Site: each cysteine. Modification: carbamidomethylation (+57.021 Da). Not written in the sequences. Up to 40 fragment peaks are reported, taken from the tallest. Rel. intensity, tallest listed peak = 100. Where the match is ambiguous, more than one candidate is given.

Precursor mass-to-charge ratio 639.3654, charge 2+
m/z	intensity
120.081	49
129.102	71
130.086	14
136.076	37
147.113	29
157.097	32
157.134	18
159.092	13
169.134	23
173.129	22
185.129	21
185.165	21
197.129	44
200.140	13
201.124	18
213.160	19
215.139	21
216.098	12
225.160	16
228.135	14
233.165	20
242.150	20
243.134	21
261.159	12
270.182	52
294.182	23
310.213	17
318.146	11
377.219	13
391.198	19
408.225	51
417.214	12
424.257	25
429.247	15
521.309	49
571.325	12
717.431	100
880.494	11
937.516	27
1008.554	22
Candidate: GVLAGYPVINFK
Conf.: 99%
Modifications: none | Molecular formula: C62H96N14O15 | Matched intensity: 82% | Bonds covered: 9 of 11 | Neutral mass: 1276.716 Da | Order not shown by the fragments: G1-V2, P7-V8
Explained peaks:
| m/z | ion |
|---|---|
| 147.11 | y1 |
| 294.18 | y2 |
| 408.23 | y3 |
| 521.31 | y4 |
| 717.43 | y6 |
| 880.49 | y7 |
| 937.52 | y8 |
| 1008.55 | y9 |
| 157.10 | b2 |
| 270.18 | b3 |
| 130.09 | y1-17 |
| 391.20 | y3-17 |
| 129.10 | a2 |
| 157.13 | LA-28 internal |
| 169.13 | PV-28 internal |
| 185.13 | LA internal |
| 185.17 | VL-28 internal |
| 197.13 | PV internal |
| 200.14 | IN-28 internal |
| 213.16 | VL internal |
| 228.14 | IN internal |
| 242.15 | LAG internal |
| 310.21 | PVI internal |
| 318.15 | GYP internal |
| 417.21 | GYPV internal |
| 424.26 | PVIN internal |
| 571.33 | PVINF internal |
| 120.08 | imm. F |
| 136.08 | imm. Y |

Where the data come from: The sample was sourced from Fusobacterium nucleatum subsp. nucleatum ATCC 23726. Recorded for this sample: strain: ATCC 23726; material: cells; genome: NZ_CP028109.1. Digestion protease: trypsin. Acquisition details: instrument Orbitrap Fusion, fragmentation HCD.